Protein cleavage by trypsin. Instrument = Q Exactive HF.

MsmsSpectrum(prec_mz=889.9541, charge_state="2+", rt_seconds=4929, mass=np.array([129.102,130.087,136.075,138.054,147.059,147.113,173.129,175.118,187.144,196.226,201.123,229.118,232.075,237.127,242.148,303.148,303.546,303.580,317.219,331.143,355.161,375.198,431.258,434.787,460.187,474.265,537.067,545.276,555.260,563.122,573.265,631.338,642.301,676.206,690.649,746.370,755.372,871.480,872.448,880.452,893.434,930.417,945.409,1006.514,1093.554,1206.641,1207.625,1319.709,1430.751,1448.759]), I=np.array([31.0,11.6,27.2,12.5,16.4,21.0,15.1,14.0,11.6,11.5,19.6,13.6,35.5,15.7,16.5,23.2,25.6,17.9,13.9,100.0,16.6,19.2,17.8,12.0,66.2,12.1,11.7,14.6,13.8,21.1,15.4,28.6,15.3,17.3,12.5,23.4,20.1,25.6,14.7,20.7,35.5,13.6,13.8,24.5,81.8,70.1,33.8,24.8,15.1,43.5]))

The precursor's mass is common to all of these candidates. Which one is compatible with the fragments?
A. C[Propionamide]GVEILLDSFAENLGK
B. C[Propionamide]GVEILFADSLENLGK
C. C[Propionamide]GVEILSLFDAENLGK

Best fit: C
The number of matched b and y ions is 12 for A, 11 for B and 15 for C.

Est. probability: 99%
Fragment ions: y1-H2O = 129.102; y1-NH3 = 130.087; a1 = 147.059; y1 = 147.113; internal LS-CO = 173.129; internal LS = 201.123; internal VE = 229.118; b2 = 232.075; a3 = 303.148; y3 = 317.219; b3 = 331.143; y4 = 431.258; b4 = 460.187; a5 = 545.276; b5-H2O = 555.260; b5 = 573.265; y6 = 631.338; y7 = 746.370; b7-H2O = 755.372; y8 = 893.434; y9 = 1006.514; y10 = 1093.554; y11 = 1206.641; y12 = 1319.709; y13-H2O = 1430.751; y13 = 1448.759